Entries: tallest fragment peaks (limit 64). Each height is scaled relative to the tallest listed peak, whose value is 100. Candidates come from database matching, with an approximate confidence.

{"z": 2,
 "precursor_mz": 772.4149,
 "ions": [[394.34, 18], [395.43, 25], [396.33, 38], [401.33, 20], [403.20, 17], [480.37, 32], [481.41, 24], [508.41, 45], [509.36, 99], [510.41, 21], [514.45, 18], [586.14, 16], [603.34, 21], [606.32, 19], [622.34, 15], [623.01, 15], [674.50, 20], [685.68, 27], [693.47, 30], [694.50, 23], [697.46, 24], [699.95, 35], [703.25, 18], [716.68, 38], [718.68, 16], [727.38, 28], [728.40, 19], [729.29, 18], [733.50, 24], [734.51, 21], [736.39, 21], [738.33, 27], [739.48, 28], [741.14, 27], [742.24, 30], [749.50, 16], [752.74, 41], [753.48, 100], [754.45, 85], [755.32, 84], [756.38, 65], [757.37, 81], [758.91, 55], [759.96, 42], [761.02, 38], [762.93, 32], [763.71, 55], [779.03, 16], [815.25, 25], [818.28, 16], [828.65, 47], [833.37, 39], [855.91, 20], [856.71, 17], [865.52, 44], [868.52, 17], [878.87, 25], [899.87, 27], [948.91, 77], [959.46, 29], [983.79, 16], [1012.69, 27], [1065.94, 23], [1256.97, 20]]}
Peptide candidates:
- [+42.0106]-AMDGDALAATALLLR (prob. 90%)
PTMs: acetylation on the N-terminus
Backbone bonds with an ion: 7 of 14
Order not shown by the fragments: A1-D5, A9-T10, L13-R15
Assigned peaks:
mz,ion
757.37,y7
763.71,precursor-H2O++
828.65,y8
959.46,b10
1012.69,y10
603.34,b6
401.33,y3
514.45,y4

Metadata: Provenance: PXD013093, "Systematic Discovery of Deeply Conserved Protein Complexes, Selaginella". The origin of the sample is Selaginella moellendorffii. Experimental condition: run type: fraction series; material: green tissue; extract: native protein extract, size exclusion chromatography; fraction: SEC fraction 06. The sample was digested using trypsin. MS/MS acquired on Orbitrap Fusion Lumos. Low-resolution MS/MS; allow 0.5 m/z on fragment masses.